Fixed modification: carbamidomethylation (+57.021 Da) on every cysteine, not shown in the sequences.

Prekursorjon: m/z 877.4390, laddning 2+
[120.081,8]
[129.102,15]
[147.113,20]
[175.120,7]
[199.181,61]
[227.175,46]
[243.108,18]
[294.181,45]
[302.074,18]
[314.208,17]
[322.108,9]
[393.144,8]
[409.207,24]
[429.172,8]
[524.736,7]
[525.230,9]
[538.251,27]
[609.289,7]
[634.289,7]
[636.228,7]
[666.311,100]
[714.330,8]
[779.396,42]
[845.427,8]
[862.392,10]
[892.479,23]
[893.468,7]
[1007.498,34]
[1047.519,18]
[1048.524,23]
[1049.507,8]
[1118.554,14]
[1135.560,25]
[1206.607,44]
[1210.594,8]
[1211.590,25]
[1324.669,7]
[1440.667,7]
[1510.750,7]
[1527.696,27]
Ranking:
1) LLSSM[+15.9949]AQDLLGAEDFK - very high
Monoisotopic mass: 1752.8604 Da | Explained intensity: 74% | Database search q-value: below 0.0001 | Observed mass: 1752.863 Da
Assigned peaks:
[120.081,8] = imm(F)
[129.102,15] = y1-H2O
[147.113,20] = y1
[175.120,7] = ?
[199.181,61] = a2
[227.175,46] = b2
[243.108,18] = ?
[294.181,45] = y2
[302.074,18] = ?
[314.208,17] = b3
[322.108,9] = internal SSM[+15.9949]
[393.144,8] = internal SSM[+15.9949]A
[409.207,24] = y3
[429.172,8] = ?
[524.736,7] = ?
[525.230,9] = ?
[538.251,27] = y4
[609.289,7] = y5
[634.289,7] = ?
[636.228,7] = ?
[666.311,100] = y6
[714.330,8] = ?
[779.396,42] = y7
[845.427,8] = ?
[862.392,10] = b8
[892.479,23] = y8
[893.468,7] = ?
[1007.498,34] = y9
[1047.519,18] = ?
[1048.524,23] = ?
[1049.507,8] = ?
[1118.554,14] = ?
[1135.560,25] = y10
[1206.607,44] = y11
[1210.594,8] = ?
[1211.590,25] = ?
[1324.669,7] = ?
[1440.667,7] = y13
[1510.750,7] = ?
[1527.696,27] = y14

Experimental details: The sample was obtained from Arabidopsis thaliana. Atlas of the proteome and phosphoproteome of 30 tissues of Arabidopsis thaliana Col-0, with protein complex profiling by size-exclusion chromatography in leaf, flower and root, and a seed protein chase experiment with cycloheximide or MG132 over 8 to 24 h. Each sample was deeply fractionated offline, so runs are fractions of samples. Experimental condition: strain: Columbia-0; genotype: wild type. Protease used: trypsin. Precursors were fragmented using HCD; instrument: Q Exactive HF.